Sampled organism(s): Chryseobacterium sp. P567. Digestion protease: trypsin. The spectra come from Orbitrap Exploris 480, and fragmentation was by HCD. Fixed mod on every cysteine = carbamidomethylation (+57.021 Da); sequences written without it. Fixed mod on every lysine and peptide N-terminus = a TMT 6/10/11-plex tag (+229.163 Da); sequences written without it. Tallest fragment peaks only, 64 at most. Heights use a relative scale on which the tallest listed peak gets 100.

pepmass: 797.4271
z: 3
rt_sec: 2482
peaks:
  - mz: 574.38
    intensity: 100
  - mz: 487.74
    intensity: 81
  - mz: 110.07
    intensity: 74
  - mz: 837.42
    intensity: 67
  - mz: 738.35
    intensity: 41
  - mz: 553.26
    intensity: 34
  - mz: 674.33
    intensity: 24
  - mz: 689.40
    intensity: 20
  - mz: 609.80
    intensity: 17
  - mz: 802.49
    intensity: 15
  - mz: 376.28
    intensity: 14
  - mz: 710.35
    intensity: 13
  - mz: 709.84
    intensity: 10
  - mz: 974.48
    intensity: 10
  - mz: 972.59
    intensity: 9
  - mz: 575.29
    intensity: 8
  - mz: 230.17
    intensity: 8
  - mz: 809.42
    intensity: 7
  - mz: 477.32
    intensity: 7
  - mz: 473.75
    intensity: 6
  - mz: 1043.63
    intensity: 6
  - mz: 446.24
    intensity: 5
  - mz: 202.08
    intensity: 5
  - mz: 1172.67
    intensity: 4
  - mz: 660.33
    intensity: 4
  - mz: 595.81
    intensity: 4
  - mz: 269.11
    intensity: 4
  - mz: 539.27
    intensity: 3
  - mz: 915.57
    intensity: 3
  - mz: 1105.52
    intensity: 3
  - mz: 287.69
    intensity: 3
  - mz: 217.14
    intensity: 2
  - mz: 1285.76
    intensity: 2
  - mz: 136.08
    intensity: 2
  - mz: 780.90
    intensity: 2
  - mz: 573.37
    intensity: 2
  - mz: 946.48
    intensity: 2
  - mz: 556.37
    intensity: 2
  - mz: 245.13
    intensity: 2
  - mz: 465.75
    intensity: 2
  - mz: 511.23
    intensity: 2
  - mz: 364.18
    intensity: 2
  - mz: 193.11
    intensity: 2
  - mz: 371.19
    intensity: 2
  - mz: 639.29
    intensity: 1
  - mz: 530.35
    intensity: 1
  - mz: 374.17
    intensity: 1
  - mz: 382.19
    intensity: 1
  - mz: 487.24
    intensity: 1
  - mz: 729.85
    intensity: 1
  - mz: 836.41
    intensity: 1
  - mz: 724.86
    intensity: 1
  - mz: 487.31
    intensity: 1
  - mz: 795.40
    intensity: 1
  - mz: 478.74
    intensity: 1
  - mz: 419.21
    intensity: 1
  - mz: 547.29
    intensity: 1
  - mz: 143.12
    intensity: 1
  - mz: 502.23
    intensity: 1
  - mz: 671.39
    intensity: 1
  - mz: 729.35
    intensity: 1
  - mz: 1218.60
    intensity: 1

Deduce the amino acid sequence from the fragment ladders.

The uncharged mass of the precursor at m/z 797.4271 (3+) is 2389.259 Da.

y series, reading in from the C-terminus, initial value water plus a proton (19.018):
y1 376.28: +357.26 = K(+229.16)
y2 477.32: +101.04 = T
y3 574.38: +97.06 = P
y4 689.40: +115.02 = D
y5 802.49: +113.09 = L/I
y6 915.57: +113.08 = L/I
y7 972.59: +57.02 = G
y8 1043.63: +71.04 = A
y9 1172.67: +129.04 = E
y10 1285.76: +113.09 = L/I
End of the y ladder to MH+: 1104.51 = an unassigned stretch

b ions read from the N-terminal end; the starting point is a proton (1.007):
b2 446.24: +445.23 = maybe D + T, or E + S, after taking off the terminal +229.16; order not shown
b3 575.29: +129.05 = E
b4 738.35: +163.06 = Y
b5 837.42: +99.07 = V
b6 974.48: +137.06 = H
b7 1105.52: +131.04 = M
b8 1218.60: +113.08 = L/I

Reading, N- to C-terminus: [445.23 Da]EYVHMLEAGLLDPTK (unresolved stretches are given as masses). L = Leu or Ile.

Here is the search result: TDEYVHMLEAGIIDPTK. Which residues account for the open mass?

445.23 Da is [+229.1629]-TD, whose residues add up to 445.238.
Whole peptide: calculated 2389.260 Da, measured 2389.259.

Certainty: very high, 99%
Fragment matches: 574.38 (y3), 487.74 (b6^2), 110.07 (imm(H)), 837.42 (b5), 738.35 (b4), 553.26 (b7^2), 674.33 (b9^2), 689.40 (y4), 609.80 (b8^2), 802.49 (y5), 376.28 (y1), 710.35 (b10^2+i), 709.84 (b10^2), 974.48 (b6), 972.59 (y7), 575.29 (b3), 230.17 (cleaved tag), 809.42 (a5), 477.32 (y2), 1043.63 (y8), 446.24 (b2), 1172.67 (y9), 269.11 (HM internal), 915.57 (y6), 1105.52 (b7), 287.69 (y3^2), 217.14 (ML-CO internal), 1285.76 (y10), 136.08 (imm(Y)), 946.48 (a6), 556.37 (y3-H2O), 245.13 (ML internal), 511.23 (HMLE internal), 371.19 (LEAG internal), 374.17 (MLE internal), 382.19 (HML internal), 729.85 (b11-H2O^2+i), 478.74 (b6-H2O^2), 547.29 (a3), 671.39 (y4-H2O), 729.35 (b11-H2O^2), 1218.60 (b8)